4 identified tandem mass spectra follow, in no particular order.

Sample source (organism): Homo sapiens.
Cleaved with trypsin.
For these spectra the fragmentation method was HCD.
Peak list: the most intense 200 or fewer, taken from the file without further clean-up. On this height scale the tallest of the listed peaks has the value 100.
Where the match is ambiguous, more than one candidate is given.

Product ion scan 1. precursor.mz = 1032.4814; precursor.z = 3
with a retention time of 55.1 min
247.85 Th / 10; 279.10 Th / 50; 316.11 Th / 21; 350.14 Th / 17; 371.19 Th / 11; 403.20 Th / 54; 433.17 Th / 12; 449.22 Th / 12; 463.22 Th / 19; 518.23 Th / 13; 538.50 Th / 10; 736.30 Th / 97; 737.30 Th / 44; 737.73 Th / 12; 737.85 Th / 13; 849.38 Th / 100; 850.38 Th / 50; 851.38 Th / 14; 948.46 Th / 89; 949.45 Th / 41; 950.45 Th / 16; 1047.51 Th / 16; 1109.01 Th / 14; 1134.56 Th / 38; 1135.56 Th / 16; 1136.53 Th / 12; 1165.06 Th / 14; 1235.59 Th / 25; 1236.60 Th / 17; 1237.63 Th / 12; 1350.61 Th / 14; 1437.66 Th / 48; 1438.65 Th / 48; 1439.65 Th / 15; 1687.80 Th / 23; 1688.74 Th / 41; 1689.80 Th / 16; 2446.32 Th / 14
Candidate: (carb)-VLYDAELSQMQTHVSDTSVVLSMDNNR - 90%
Molecular formula: C128H207N37O48S2
Monoisotopic mass: 3094.4336 Da
From protein: Keratin, type II cytoskeletal 4 (KRT4, P19013)
Protein positions: 274-300
Taxon: Homo sapiens
Explained peaks: y3 (403.20); y4 (518.23); y6 (736.30); y7 (849.38); y8 (948.46); y9 (1047.51); y10 (1134.56); y11 (1235.59); y12 (1350.61); y13 (1437.66); int(YD) (279.10); int(DAE) (316.11); int(LYDA) (463.22); y6 isotope (737.30); y7 isotope (850.38); y7 2nd isotope (851.38); y8 isotope (949.45); y8 2nd isotope (950.45); y10 isotope (1135.56); y11 isotope (1236.60); y13 isotope (1438.65); y13 2nd isotope (1439.65)

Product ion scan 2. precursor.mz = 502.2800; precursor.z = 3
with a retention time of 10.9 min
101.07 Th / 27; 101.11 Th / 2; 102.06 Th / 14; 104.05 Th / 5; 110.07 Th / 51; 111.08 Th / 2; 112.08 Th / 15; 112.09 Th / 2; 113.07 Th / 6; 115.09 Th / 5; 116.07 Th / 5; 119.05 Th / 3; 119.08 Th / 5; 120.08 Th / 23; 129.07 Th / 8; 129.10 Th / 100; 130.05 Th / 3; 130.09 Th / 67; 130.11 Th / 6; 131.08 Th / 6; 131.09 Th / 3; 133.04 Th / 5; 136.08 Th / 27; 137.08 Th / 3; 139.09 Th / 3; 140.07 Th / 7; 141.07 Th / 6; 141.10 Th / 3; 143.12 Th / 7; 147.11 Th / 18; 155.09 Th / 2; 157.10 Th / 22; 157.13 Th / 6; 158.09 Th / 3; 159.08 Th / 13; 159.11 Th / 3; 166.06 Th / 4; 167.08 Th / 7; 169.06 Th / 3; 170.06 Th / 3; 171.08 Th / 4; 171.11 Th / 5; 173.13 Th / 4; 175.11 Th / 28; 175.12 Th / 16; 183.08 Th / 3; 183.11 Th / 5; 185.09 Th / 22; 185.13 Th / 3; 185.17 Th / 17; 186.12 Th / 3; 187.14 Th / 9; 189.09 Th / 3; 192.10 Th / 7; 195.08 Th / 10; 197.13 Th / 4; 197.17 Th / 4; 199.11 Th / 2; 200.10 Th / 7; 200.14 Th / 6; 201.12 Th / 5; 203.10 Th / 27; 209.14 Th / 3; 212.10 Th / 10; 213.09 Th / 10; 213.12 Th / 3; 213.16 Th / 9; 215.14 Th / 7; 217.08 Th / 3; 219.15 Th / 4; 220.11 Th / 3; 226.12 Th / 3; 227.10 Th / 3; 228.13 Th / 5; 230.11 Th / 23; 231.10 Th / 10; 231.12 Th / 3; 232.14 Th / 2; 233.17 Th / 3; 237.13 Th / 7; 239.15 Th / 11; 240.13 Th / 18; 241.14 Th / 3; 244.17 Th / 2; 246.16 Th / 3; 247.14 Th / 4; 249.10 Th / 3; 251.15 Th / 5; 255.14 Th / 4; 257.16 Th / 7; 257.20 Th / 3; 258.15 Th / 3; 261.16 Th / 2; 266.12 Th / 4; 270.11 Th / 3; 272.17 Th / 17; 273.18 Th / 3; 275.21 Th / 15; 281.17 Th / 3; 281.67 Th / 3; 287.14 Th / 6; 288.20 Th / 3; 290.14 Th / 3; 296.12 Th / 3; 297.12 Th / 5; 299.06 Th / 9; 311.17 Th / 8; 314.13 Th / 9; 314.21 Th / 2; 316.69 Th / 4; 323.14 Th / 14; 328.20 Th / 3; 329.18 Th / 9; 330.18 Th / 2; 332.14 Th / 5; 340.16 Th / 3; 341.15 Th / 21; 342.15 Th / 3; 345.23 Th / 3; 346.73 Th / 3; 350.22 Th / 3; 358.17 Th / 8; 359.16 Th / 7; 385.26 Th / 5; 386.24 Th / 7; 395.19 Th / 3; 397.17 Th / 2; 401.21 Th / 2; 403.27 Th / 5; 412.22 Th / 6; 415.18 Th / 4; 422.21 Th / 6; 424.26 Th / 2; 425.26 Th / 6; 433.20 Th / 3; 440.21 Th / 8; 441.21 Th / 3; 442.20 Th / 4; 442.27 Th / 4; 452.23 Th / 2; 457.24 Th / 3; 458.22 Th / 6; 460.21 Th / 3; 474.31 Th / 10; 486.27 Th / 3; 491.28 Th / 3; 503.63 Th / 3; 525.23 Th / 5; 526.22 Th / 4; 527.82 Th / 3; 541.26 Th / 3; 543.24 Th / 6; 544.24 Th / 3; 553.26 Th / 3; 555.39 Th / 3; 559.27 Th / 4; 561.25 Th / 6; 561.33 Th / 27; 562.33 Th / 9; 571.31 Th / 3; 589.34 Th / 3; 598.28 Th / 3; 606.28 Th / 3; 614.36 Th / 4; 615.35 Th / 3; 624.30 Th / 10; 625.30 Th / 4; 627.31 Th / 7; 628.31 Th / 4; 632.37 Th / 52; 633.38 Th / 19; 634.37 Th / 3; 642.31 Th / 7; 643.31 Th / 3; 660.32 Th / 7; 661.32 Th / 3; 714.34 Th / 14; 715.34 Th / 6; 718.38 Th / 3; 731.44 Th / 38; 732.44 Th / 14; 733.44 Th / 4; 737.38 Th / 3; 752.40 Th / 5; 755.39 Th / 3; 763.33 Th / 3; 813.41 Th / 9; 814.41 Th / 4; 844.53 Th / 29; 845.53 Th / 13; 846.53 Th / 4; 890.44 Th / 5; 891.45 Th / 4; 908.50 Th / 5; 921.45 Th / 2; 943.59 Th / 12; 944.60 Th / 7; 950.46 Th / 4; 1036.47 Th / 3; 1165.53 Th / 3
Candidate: TTETQVLVASAQKK selected as M+1 - 85%
Molecular formula: C64H114N18O23
Monoisotopic mass: 1502.8304 Da
From protein: Histidine--tRNA ligase, cytoplasmic (HARS1, P12081)
Protein positions: 406-419
Taxon: Homo sapiens
Explained peaks: y1 (147.11); y2 (275.21); y3 (403.27); y4 (474.31); y5 (561.33); y5^2+ (281.17); y6 (632.37); y6^2+ (316.69); y7 (731.44); y8 (844.53); y9 (943.59); b2 (203.10); b3 (332.14); b4 (433.20); b5 (561.25); b6 (660.32); y1-H2O (129.10); y1-NH3 (130.09); y2-H2O (257.20); y3-H2O (385.26); y3-NH3 (386.24); y6-H2O (614.36); y6-NH3 (615.35); y10-NH3^2+ (527.82); b2-H2O (185.09); b3-H2O (314.13); b4-H2O (415.18); b5-H2O (543.24); b6-H2O (642.31); a2 (175.11); int(ASA-H2O) (212.10); int(ASA) (230.11); int(VAS-H2O) (240.13); int(VAS) (258.15); int(SAQ) (287.14); int(TQV-H2O) (311.17); int(AQK) (328.20); int(TQV) (329.18); int(ETQ-H2O) (341.15); int(ASAQ) (358.17); int(ETQ) (359.16); int(TQVL) (442.27); int(ETQV) (458.22); Imm-Q (101.07); Imm-K (101.11); Imm-E (102.06); y1-H2O isotope (130.11); y1-NH3 isotope (131.09); int(ASA) isotope (231.12); int(VAS-H2O) isotope (241.14); int(ETQ-H2O) isotope (342.15); y5 isotope (562.33); y6 isotope (633.38); y6 2nd isotope (634.37); b6-H2O isotope (643.31); b6 isotope (661.32); y7 isotope (732.44); y7 2nd isotope (733.44); y8 isotope (845.53); y8 2nd isotope (846.53); y9 isotope (944.60)

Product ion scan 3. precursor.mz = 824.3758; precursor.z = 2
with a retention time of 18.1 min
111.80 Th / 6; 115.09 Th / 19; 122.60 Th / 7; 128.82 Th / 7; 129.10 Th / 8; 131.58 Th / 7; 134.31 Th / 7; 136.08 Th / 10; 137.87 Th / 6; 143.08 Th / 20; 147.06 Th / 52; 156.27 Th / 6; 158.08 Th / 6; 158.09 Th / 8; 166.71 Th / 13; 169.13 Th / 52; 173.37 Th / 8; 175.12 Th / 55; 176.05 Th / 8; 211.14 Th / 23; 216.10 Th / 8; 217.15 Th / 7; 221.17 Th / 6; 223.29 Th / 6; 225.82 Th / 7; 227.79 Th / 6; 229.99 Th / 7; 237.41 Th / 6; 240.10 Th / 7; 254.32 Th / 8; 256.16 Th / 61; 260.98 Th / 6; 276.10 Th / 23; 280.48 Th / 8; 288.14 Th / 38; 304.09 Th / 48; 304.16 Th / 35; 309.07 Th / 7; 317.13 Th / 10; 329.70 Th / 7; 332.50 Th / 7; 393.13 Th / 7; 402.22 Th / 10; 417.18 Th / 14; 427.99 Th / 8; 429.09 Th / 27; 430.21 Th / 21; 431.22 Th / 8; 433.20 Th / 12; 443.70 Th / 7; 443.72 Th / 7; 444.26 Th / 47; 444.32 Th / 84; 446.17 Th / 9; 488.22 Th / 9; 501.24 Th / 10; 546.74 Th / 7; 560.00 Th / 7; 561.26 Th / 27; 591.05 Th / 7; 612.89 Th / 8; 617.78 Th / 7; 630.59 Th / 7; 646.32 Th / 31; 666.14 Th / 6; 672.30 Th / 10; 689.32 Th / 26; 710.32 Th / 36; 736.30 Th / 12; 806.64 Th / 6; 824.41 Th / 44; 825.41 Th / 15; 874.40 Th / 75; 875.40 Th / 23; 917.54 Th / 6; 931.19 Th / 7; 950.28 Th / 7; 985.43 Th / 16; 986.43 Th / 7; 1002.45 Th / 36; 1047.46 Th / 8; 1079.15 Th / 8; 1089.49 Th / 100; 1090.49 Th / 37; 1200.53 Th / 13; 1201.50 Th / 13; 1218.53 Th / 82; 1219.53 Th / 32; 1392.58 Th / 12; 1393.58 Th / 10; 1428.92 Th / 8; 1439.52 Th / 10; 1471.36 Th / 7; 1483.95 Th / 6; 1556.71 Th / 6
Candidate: (carb)-AALMESQGQQQEER - 99%
Molecular formula: C64H106N22O27S
Monoisotopic mass: 1646.7318 Da
From protein: Nuclear mitotic apparatus protein 1 (NUMA1, Q14980)
Protein positions: 986-999
Taxon: Homo sapiens
Explained peaks: y1 (175.12); y2 (304.16); y3 (433.20); y4 (561.26); y5 (689.32); y7 (874.40); y8 (1002.45); y9 (1089.49); y10 (1218.53); b4 (430.21); y8-NH3 (985.43); y10-NH3 (1201.50); a2 (158.09); a4 (402.22); y7 isotope (875.40); y8-NH3 isotope (986.43); y9 isotope (1090.49); y10 isotope (1219.53)

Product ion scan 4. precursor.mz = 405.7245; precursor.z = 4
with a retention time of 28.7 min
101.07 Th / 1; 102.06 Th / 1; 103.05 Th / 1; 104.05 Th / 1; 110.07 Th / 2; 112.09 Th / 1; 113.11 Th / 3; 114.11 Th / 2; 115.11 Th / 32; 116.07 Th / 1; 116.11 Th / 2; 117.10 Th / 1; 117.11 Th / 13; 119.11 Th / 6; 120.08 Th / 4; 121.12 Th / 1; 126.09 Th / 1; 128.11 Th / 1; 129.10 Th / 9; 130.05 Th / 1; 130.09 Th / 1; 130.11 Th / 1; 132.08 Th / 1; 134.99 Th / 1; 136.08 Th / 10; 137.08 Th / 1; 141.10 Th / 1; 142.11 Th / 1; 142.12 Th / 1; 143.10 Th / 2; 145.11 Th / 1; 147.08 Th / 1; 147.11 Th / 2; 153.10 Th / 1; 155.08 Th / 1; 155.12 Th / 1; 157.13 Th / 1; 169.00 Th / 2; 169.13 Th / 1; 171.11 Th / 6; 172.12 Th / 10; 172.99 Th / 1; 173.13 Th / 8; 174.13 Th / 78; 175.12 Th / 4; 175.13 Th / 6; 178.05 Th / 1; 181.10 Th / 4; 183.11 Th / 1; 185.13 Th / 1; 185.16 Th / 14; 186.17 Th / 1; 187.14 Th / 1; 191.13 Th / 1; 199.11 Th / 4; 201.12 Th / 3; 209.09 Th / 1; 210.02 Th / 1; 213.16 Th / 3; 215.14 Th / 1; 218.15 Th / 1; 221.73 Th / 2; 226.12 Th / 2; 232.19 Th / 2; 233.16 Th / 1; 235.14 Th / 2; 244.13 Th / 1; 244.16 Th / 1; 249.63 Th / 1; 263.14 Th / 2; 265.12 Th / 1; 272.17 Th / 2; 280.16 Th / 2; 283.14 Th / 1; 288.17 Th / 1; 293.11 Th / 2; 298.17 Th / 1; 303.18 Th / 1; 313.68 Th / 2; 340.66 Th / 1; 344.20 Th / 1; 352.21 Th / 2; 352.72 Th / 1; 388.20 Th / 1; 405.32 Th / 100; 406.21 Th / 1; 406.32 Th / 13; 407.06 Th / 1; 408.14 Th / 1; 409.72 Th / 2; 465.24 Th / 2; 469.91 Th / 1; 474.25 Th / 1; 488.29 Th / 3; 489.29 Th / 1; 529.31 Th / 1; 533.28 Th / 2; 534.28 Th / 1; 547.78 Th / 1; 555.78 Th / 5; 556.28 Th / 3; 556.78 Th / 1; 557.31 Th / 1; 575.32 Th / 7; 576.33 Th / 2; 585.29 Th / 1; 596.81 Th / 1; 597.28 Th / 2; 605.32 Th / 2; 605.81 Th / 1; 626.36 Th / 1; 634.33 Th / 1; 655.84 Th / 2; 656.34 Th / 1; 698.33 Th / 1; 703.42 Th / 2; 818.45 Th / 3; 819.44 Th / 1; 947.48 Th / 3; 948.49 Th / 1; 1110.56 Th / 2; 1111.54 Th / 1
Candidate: IVPTVYEDKSGKQR - 99%
Molecular formula: C71H118N20O23
Monoisotopic mass: 1618.8679 Da
From protein: Endoplasmic reticulum-Golgi intermediate compartment protein 1 (ERGIC1, Q969X5)
Protein positions: 191-204
Taxon: Homo sapiens
Explained peaks: y1 (175.12); y2 (303.18); y4 (488.29); y5 (575.32); y5^2+ (288.17); y6 (703.42); y6^2+ (352.21); y6^3+ (235.14); y7 (818.45); y7^2+ (409.72); y8 (947.48); y8^2+ (474.25); y9 (1110.56); y9^2+ (555.78); y10^2+ (605.32); y11^2+ (655.84); y12^3+ (469.91); b2 (213.16); y5-H2O (557.31); y8-H2O^2+ (465.24); y10-NH3^2+ (596.81); a2 (185.16); int(VPT-H2O) (280.16); int(VPT) (298.17); Imm-Q (101.07); Imm-E (102.06); Imm-R-NH3 (112.09); Imm-Y (136.08); Imm-Y isotope (137.08); a2 isotope (186.17); y6^2+ isotope (352.72); y4 isotope (489.29); y9^2+ isotope (556.28); y9^2+ 2nd isotope (556.78); y5 isotope (576.33); y10^2+ isotope (605.81); y11^2+ isotope (656.34); y8 isotope (948.49)